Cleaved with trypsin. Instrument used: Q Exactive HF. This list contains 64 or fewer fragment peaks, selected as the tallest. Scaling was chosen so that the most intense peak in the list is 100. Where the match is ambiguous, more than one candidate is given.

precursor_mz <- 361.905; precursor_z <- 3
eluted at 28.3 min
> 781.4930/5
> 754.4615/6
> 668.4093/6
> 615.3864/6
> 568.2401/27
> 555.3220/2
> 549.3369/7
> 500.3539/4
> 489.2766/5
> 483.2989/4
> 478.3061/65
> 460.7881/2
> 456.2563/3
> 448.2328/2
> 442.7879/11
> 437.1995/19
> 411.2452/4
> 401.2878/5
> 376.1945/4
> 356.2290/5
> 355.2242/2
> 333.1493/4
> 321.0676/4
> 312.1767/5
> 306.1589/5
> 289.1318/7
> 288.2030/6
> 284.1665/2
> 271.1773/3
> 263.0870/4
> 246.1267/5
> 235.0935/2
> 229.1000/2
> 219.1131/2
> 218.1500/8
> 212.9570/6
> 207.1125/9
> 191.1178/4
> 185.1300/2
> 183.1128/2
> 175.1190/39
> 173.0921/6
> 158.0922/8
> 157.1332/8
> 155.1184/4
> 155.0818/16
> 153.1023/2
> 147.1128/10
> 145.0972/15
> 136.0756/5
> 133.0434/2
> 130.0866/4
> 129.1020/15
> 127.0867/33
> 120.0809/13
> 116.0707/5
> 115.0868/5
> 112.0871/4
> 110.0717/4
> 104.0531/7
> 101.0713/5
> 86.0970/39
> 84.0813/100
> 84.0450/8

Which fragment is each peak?
84.0813 imm(K-17), 478.3061 y8^2, 175.1190 y1, 86.0970 imm(L/I), 442.7879 y7^2, 158.0922 y1-17, 615.3864 y5, 288.2030 y2, 754.4615 y6-17, 356.2290 p-17^3, 401.2878 y3, 112.0871 imm(R-17), 500.3539 y4, 456.2563 int. AIRD, 271.1773 y2-17, 284.1665 b5-17^2, 183.1128 b2-17

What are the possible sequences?
KAIRDVILR - 0.99

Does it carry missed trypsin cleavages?
After K1 and R4; 2 in total.

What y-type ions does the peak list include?
y1, y2, y3, y4, y5, y7 and y8.

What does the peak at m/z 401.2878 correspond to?
What appears at m/z 401.2878 is y3, namely the last 3 residues (ILR), charge 1+.